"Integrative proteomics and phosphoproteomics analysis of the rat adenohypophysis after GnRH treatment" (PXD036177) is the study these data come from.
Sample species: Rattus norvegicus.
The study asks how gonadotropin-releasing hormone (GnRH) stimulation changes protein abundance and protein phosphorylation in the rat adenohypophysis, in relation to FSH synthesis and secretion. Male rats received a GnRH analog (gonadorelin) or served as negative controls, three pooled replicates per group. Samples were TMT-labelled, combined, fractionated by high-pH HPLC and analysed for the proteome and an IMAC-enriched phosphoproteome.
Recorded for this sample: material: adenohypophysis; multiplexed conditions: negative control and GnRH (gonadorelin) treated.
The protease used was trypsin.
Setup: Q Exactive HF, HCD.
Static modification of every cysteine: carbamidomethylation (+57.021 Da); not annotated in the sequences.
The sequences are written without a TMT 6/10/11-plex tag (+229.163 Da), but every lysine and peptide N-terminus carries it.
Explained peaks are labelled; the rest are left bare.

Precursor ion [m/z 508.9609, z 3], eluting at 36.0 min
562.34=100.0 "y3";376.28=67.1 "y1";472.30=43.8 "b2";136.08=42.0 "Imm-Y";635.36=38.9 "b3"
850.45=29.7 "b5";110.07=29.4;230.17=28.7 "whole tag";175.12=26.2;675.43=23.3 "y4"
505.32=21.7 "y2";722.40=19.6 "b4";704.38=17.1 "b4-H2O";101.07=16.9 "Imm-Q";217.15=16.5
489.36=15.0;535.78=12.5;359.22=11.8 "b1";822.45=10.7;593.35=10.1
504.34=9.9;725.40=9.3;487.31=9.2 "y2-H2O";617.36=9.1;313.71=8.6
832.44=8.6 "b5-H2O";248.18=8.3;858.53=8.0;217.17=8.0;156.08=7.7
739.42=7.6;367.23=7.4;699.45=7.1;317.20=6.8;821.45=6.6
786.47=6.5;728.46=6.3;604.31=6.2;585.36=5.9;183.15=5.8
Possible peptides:
* ELYSQLGEK (confidence 99%)
Mods: only the fixed ones; Molecular formula: C63[13C]8H115N13[15N]2O21; Monoisotopic mass: 1523.8601 Da; Precursor error: +0.5 ppm; Explained intensity: 65%; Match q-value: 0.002; Residues the ladder does not order: none